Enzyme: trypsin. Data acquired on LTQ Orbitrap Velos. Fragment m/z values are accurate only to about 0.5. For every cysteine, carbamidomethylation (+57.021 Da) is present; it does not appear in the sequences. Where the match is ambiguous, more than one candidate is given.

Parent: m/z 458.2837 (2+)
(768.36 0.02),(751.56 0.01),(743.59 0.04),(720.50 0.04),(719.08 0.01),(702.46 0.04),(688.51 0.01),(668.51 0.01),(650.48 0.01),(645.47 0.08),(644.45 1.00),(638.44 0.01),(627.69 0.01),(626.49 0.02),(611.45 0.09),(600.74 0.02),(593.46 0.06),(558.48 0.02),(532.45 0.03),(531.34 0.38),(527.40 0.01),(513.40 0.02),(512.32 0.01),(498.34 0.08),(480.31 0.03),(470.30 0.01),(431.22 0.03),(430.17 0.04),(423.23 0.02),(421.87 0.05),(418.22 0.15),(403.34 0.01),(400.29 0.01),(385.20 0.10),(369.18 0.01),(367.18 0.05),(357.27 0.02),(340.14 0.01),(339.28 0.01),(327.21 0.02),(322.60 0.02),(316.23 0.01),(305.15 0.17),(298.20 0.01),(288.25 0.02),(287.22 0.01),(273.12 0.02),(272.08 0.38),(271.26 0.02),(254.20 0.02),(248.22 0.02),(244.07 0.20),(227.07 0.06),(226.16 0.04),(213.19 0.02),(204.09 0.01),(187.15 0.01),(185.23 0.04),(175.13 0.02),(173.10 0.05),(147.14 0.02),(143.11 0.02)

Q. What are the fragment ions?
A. 305.15 y_3 +GTK, 418.22 y_4 +I, 531.34 y_5 +L, 644.45 y_6 +I, 743.59 y_7 +V, 173.10 b_2 +DG, 272.08 b_3 +V, 385.20 b_4 +I, 498.34 b_5 +L, 611.45 b_6 +I, 513.40 y_5-H2O, 626.49 y_6-H2O, 254.20 b_3-H2O, 367.18 b_4-H2O, 480.31 b_5-H2O, 593.46 b_6-H2O, 244.07 a_3, 532.45 y_5 M+1, 645.47 y_6 M+1

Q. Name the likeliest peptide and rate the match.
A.
* DGVILIGTK, probability 99%

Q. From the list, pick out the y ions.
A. y3, y4, y5, y6 and y7.